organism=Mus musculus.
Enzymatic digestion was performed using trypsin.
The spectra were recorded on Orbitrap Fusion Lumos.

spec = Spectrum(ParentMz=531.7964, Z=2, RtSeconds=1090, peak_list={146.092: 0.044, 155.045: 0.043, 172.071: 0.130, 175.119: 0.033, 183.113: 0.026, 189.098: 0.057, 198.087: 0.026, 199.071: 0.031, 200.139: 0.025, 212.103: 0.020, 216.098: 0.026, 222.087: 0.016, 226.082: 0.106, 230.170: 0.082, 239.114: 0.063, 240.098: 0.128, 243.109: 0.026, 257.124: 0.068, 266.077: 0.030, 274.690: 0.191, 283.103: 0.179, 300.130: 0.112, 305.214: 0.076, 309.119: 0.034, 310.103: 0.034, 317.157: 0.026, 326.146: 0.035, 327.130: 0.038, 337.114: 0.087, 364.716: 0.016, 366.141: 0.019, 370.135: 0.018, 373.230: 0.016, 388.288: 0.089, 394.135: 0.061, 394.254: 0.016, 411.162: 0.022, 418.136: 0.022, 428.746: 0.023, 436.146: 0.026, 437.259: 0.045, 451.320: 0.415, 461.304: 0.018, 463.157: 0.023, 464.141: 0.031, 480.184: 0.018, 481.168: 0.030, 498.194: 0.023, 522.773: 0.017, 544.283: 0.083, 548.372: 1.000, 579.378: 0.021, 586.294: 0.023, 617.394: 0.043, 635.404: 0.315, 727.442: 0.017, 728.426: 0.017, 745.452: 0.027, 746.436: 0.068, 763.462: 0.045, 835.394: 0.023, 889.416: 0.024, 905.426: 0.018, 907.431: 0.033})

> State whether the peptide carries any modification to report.
Yes, specifically a TMTpro tag on K7.

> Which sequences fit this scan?
  GNQQSPK[TMTpro]: 98%

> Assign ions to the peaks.
155.045: b2-NH3, 172.071: b2, 198.087: internal-QS-H2O, 216.098: internal-QS, 243.109: internal-NQ, 257.124: internal-QQ, 283.103: b3-NH3, 300.130: b3, 305.214: tag ion, 373.230: y4-H2O²⁺, 411.162: b4-NH3, 437.259: y5-H2O²⁺, 451.320: y1, 498.194: b5-NH3, 548.372: y2, 617.394: y3-H2O, 635.404: y3, 745.452: y4-H2O, 746.436: y4-NH3, 763.462: y4

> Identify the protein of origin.
Fibronectin (Fn1, P11276), residues 1070 to 1076.